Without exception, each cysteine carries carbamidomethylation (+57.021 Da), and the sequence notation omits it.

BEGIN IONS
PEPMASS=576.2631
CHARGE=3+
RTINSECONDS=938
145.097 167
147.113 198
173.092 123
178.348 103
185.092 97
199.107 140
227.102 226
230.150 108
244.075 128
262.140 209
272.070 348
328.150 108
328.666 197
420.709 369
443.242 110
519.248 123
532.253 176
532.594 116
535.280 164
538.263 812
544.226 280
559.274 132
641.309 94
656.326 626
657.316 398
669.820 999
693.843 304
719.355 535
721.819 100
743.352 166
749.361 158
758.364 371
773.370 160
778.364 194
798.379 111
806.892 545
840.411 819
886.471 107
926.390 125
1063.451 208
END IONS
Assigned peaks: 147.11 (y1 +K); 641.31 (y10²⁺); 669.82 (y11²⁺ +G); 719.36 (y12²⁺ +V); 272.07 (b2-H2O)
Ranking:
1) ECVGNNRVEEYTEK, probable, 90%
PTMs: only the fixed ones
Intensity explained: 21%
Backbone bonds with an ion: 4 of 13
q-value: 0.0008
Measured neutral mass: 1725.767 Da
Stretches of unproven order: E1-C2, N5-E13
Apparently also in the isolation window: IPETTDTKPSPPAEDK (3+), giving 262.14 (y2); 559.27 (y5); 656.33 (y6); 743.35 (y7); 840.41 (y8)

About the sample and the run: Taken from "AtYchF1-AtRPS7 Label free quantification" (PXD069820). The sample is from Arabidopsis thaliana. Sample details: material: whole seedlings; time: 11 days old. enzyme=trypsin. Note that the data were acquired on Orbitrap Fusion Lumos with HCD fragmentation.